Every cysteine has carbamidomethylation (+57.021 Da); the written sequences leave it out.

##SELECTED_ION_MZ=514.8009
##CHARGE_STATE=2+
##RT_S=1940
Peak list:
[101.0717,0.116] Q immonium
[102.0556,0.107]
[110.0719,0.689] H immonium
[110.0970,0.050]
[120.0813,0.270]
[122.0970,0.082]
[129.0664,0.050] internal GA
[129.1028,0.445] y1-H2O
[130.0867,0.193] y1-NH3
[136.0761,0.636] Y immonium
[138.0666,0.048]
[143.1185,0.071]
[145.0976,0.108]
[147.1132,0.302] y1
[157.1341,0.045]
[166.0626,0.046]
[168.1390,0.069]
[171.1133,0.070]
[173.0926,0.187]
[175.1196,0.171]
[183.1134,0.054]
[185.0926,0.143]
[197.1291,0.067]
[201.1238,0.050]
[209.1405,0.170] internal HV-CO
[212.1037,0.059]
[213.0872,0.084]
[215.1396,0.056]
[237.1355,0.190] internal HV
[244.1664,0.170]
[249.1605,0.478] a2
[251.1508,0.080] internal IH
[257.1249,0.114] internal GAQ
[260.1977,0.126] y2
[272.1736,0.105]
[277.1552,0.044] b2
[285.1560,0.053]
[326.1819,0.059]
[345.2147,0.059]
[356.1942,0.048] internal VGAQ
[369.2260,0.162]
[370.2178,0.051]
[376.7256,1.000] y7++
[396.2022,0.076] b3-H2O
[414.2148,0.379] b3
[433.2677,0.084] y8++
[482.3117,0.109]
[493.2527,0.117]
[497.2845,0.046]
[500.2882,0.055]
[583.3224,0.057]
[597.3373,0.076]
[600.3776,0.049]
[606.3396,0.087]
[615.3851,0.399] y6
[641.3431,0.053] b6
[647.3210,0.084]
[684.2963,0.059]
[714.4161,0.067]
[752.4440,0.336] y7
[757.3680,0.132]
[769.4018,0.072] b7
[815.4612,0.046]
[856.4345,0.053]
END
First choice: YIHVGAQLK
Estimated probability: 0.99
PTMs: none
Elemental formula: C48H77N13O12
Monoisotopic mass: 1027.5815 Da
Precursor error: +5.6 ppm
Matched intensity: 63%
Protein: Unconventional myosin-Id (MYO1D, O94832)

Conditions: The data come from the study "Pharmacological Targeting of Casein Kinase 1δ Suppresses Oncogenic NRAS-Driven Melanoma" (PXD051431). The sample originates from Homo sapiens. Experimental condition: strain: SK-MEL-103; material: cells; treatment: bait: FLAG-S-NRAS Q61R; extract: tandem affinity purification (anti-FLAG then S-protein). The proteins were cleaved with trypsin. Measured on Q Exactive (HCD).